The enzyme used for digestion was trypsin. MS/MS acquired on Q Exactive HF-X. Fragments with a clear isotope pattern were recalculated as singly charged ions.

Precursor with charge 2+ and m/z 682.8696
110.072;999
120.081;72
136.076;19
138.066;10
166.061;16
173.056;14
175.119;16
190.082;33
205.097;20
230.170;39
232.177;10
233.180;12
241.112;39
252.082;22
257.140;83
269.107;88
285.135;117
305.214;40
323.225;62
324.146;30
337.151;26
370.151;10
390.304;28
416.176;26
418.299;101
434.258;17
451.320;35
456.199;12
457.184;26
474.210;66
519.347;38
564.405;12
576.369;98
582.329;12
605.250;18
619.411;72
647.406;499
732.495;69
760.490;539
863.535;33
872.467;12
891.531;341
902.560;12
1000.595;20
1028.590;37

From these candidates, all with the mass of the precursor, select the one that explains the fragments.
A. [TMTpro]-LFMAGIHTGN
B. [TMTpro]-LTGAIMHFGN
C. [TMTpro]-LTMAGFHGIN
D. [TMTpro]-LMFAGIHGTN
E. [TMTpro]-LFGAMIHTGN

(B)

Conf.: 0.99
What each peak is: imm H at 110.07; b5+ at 760.49; b4+ at 647.41; b6+ at 891.53; int(HF) at 285.14; b1+ at 418.30; b3+ at 576.37; int(MH) at 269.11; int(HF-CO) at 257.14; imm F at 120.08; a4+ at 619.41; a5+ at 732.50; y4+ at 474.21; intact tag at 305.21; int(MH-CO) at 241.11; b2+ at 519.35; b7+ at 1028.59; y2+ at 190.08; a6+ at 863.54; a1+ at 390.30; int(MHF) at 416.18; y4-NH3+ at 457.18; y3+ at 337.15; a7+ at 1000.60; int(FG) at 205.10; y5+ at 605.25; y2-NH3+ at 173.06; y4-H2O+ at 456.20